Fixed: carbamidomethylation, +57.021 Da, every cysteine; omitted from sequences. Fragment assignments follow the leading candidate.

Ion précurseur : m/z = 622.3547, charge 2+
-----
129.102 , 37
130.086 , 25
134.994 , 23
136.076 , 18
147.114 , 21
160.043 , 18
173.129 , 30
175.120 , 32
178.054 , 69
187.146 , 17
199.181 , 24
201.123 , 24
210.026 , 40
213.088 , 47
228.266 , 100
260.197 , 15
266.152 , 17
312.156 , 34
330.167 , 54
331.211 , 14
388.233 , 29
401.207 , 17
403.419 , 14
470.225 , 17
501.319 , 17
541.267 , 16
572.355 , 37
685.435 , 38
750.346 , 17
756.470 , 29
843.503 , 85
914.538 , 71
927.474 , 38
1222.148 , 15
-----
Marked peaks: [(175.120, "y1 +R"), (331.211, "y3 +GV"), (388.233, "y4 +G"), (501.319, "y5 +I"), (572.355, "y6 +A"), (685.435, "y7 +L"), (756.470, "y8 +A"), (843.503, "y9 +S"), (914.538, "y10 +A"), (330.167, "b3 +[Acetyl]-STV"), (401.207, "b4 +A"), (213.088, "b2-H2O"), (312.156, "b3-H2O"), (470.225, "b5-H2O"), (541.267, "b6-H2O"), (173.129, "int(TV-CO)"), (201.123, "int(TV)")]
Likeliest peptide: [Acetyl]-STVASALAIGGVR (99%)
Elemental formula: C53H94N16O18
Theoretical neutral mass: 1242.6932 Da
Measured neutral mass: 1242.695 Da
Stretches of unproven order: S1-V3, G11-V12

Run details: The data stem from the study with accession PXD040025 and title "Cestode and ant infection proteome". The sample comes from Temnothorax nylanderi. The peptides result from digestion with trypsin. Spectra were acquired by HCD fragmentation; the instrument was Q Exactive HF.